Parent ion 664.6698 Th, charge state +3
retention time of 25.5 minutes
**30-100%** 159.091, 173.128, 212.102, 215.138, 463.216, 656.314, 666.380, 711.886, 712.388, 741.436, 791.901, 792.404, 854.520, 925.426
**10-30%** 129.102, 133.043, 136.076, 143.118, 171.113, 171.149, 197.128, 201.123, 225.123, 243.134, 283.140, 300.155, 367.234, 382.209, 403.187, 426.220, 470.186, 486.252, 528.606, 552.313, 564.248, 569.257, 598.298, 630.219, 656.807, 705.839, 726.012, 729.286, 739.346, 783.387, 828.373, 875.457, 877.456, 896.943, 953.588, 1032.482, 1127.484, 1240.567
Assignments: immonium W = 159.091 | a2 = 173.128 | b2 = 201.123 | internal PNA = 283.140 | internal PNAV = 382.209 | y3 = 426.220 | y7^2+ = 463.216 | internal PNAVVA = 552.313 | y9^2+ = 564.248 | y12^2+ = 705.839 | y6 = 828.373 | y7 = 925.426 | y9 = 1127.484 | y10 = 1240.567
Possible sequences: {"LSPNAVVAISDPSWENHR": "60%", "ISPNAVVAISDPSWENHR": "25%"}
These differ only by I and L, which have the same mass.

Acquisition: Metaproteomic analysis of biological traces recovered from historical garments to identify proteins from humans, microbes and other organisms. Thirteen textile samples were analysed. Recorded for this sample: material: biological traces on historical clothing; extract: SDS-PAGE single band, trypsin digest. The peptides come from proteins digested with trypsin. Note that the instrument was Orbitrap Astral.